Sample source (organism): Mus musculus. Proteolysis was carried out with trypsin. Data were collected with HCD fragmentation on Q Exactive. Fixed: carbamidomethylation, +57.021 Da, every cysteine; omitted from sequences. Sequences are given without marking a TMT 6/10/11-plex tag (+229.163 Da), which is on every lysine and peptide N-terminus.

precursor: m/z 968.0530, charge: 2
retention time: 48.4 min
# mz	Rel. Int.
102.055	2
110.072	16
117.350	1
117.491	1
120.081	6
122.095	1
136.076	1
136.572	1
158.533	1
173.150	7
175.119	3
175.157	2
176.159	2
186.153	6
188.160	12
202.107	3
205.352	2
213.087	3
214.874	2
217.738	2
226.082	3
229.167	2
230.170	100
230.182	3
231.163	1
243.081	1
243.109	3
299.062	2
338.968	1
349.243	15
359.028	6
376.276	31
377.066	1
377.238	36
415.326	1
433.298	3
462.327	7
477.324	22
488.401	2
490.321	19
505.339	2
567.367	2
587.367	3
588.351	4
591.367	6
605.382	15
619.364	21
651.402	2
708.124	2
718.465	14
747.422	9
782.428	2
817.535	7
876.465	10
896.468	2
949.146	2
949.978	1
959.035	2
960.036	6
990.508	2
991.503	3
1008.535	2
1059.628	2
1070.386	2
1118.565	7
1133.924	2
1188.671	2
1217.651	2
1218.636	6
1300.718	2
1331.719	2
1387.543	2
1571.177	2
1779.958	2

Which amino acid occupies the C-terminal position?
Residue: lysine (K).

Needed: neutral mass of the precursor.
1934.091 Da, found by subtracting 1.00728 from the m/z and multiplying the difference by 2.

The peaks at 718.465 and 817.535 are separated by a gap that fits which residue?
The residue mass of valine (V) is 99.068, which matches the gap of 99.070.

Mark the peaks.
y1 376.28, y2 477.32, y3 605.38, y4 718.47, y5 817.54, y7 1059.63, y8 1188.67, b1 377.24, b2 490.32, b3 619.36, b4 747.42, b5 876.47, b6 990.51, b7 1118.57, y3-H2O 587.37, y3-NH3 588.35, a1 349.24, a2 462.33, a3 591.37, int(NQ) 243.11, imm E 102.06, imm F 120.08, cleaved tag 230.17

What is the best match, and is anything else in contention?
{"FLEQQ[Deamidated]NQVLQTK": 0.99}

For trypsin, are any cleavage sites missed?
No missed cleavages.